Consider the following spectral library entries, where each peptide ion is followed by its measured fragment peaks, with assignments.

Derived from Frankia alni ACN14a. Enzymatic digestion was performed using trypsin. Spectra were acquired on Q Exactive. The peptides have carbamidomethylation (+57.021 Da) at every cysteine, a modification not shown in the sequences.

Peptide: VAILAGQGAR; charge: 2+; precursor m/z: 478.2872
70.066 | 13
72.081 | 34 <immonium V>
74.061 | 4
84.045 | 3 <immonium Q-NH3>
84.081 | 3
86.097 | 100 <immonium L/I>
102.056 | 2
110.072 | 10
112.088 | 2 <immonium R-NH3>
120.081 | 12
129.102 | 5
130.086 | 4
136.076 | 3
143.118 | 25 <a2>
147.114 | 3
157.134 | 11 <int. AI-CO>
158.092 | 3 <y1-NH3>
159.092 | 2
171.113 | 52 <b2>
171.149 | 9
175.119 | 20 <y1>
183.113 | 4
185.129 | 10 <int. AI>
185.165 | 2
187.144 | 9
197.129 | 2
199.147 | 4
199.180 | 20 <int. IL-CO>
201.123 | 4
204.135 | 2
227.176 | 13 <int. IL>
237.134 | 3
239.175 | 14
242.150 | 3 <int. LAG>
272.173 | 2
284.197 | 31 <b3>
286.150 | 4 <y3-NH3>
298.212 | 7 <int. AIL>
299.694 | 2
301.187 | 7
303.178 | 4 <y3>
304.161 | 4
310.212 | 2
327.240 | 2
336.694 | 3 <y7++>
355.235 | 7 <int. ILAG>
371.709 | 2
397.281 | 2 <b4>
421.248 | 4
431.234 | 4 <y4>
456.202 | 2
471.231 | 2 <y5-NH3>
488.258 | 45 <y5>
514.300 | 2
542.268 | 2 <y6-NH3>
559.295 | 88 <y6>
608.307 | 2
655.352 | 2 <y7-NH3>
656.365 | 3
672.379 | 64 <y7>
742.401 | 2
744.432 | 3
785.462 | 20 <y8>
856.503 | 5 <y9>
Est. probability: 0.99

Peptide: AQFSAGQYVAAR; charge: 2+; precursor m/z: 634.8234
89.072 | 28
101.071 | 5 <immonium Q>
110.072 | 36
112.087 | 4 <immonium R-NH3>
115.087 | 6
116.071 | 5
120.081 | 21 <immonium F>
129.103 | 9
136.076 | 6 <immonium Y>
143.118 | 4 <int. VA-CO>
147.113 | 5
166.049 | 9
171.113 | 6 <int. VA>
171.149 | 6
172.108 | 5 <a2>
175.119 | 43 <y1>
183.077 | 43 <b2-NH3>
200.103 | 100 <b2>
207.113 | 8 <int. FS-CO>
217.097 | 5 <int. FS-H2O>
226.119 | 4
235.108 | 6 <int. FS>
246.156 | 6 <y2>
253.165 | 13
275.125 | 4
288.134 | 6
317.192 | 14 <y3>
347.174 | 9 <b3>
371.243 | 5
387.199 | 10
399.166 | 5
406.142 | 5
416.199 | 3
416.261 | 9 <y4>
487.290 | 5
495.802 | 5
500.281 | 5
510.772 | 5
524.770 | 4
548.283 | 7
555.822 | 8
564.331 | 44
579.329 | 13 <y5>
590.297 | 5 <y11-H2O++>
617.296 | 7
623.012 | 4
628.356 | 7
628.685 | 19
629.019 | 19
629.354 | 13
678.888 | 4
707.393 | 9
737.441 | 6
764.405 | 54 <y7>
774.416 | 35
816.438 | 7
835.444 | 38 <y8>
836.467 | 12
845.368 | 5
849.986 | 5
850.483 | 6
911.469 | 12
922.474 | 64 <y9>
1069.543 | 89 <y10>
Est. probability: 0.99

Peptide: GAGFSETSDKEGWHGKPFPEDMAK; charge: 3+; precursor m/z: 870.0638
186.087 | 7 <b3>
186.124 | 6
218.151 | 5 <y2>
231.112 | 3
253.093 | 33
305.160 | 16
323.183 | 3 <int. HGK>
342.129 | 3 <int. PED>
348.166 | 5
349.192 | 9 <y3>
350.183 | 5
366.177 | 37
437.214 | 19
464.218 | 6 <y4>
494.236 | 9
622.331 | 15
628.808 | 4 <y11++>
671.806 | 3
690.312 | 17 <y6>
735.419 | 8
743.417 | 5
759.346 | 4
773.844 | 4 <b15++>
811.946 | 12
827.377 | 9 <y22+++>
837.880 | 7 <b16++>
838.895 | 5
860.461 | 6
860.947 | 6
864.392 | 6 <precursor-NH3+++>
878.934 | 8 <y15++>
934.434 | 35 <y8>
947.494 | 5
948.490 | 6
979.956 | 8 <y17++>
1003.505 | 3
1012.039 | 3
1012.540 | 6
1030.478 | 13 <y18++>
1047.055 | 3
1047.555 | 5
1048.050 | 8
1086.496 | 4 <y19-NH3++>
1094.993 | 5 <y19++>
1097.585 | 4
1115.584 | 49
1116.586 | 100
1119.549 | 12 <y10>
1129.521 | 5 <y20-H2O++>
1130.506 | 6 <b21++>
1138.522 | 21 <y20++>
1139.504 | 11
1197.632 | 5
1240.558 | 4 <y22++>
1244.685 | 5
1256.612 | 5 <y11>
1300.706 | 6
1301.704 | 18
1342.609 | 5
1352.568 | 3 <b13>
1371.724 | 4
1372.737 | 21
1485.817 | 4
1499.710 | 3 <y13>
Est. probability: 0.99